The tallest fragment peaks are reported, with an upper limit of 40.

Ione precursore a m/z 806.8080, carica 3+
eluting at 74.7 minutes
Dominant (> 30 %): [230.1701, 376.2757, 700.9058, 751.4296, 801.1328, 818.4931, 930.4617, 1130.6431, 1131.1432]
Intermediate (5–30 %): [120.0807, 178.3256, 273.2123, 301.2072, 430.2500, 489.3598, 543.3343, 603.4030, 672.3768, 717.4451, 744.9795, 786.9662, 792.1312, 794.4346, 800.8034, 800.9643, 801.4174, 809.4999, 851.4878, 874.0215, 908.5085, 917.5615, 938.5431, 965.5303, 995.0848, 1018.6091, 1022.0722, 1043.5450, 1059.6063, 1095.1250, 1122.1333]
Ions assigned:
- 376.2757: y1 +K(tmt)
- 489.3598: y2 +L
- 603.4030: y3 +N
- 717.4451: y4 +N
- 818.4931: y5 +T
- 917.5615: y6 +V
- 1018.6091: y7 +T
- 744.9795: y9(2+) +LK(tmt)
- 809.4999: y10(2+) +E
- 874.0215: y11(2+) +E
- 938.5431: y12(2+) +E
- 995.0848: y13(2+) +L
- 1059.6063: y14(2+) +E
- 301.2072: b1 +(tmt)-A
- 430.2500: b2 +E
- 543.3343: b3 +L
- 672.3768: b4 +E
- 801.4174: b5 +E
- 930.4617: b6 +E
- 1043.5450: b7 +L
- 700.9058: b8(2+) +K(tmt)
- 751.4296: b9(2+) +T
- 800.9643: b10(2+) +V
- 851.4878: b11(2+) +T
- 908.5085: b12(2+) +N
- 965.5303: b13(2+) +N
- 1022.0722: b14(2+) +L
- 273.2123: a1
- 800.8034: parent-H2O(3+)
- 801.1328: parent-NH3(3+)
- 230.1701: cleaved tag
Potential peptides:
  (tmt)-AELEEELK(tmt)TVTNNLK(tmt), probability 0.99
Modifications: a TMT 6/10/11-plex tag on the N-terminus, a TMT 6/10/11-plex tag on K8 and a TMT 6/10/11-plex tag on K15; Formula: C98[13C]12H187N22[15N]3O34; Calculated monoisotopic mass: 2417.3986 Da; Precursor error: +1.5 ppm; Cleavages seen: 14 of 14; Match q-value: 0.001; Source protein: Tropomyosin alpha-1 chain (Tpm1, P58771); Location: 191-205; Protein's organism: Mus musculus; Precursor neutral mass: 2417.402 Da

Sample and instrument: Sample organism: Mus musculus. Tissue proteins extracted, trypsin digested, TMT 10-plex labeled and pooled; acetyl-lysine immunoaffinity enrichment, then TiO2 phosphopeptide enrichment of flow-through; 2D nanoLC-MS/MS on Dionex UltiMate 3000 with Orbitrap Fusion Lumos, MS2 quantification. Conditions of this sample: strain: C57BL/6J; material: quadriceps muscle; extract: TiO2 phosphopeptide enrichment (acetyl-lysine flow-through); sex: male; mixed groups: young, aged, aged + Corylin, pooled reference. Proteins were cut into peptides with trypsin. Instrument for these spectra: Orbitrap Fusion Lumos.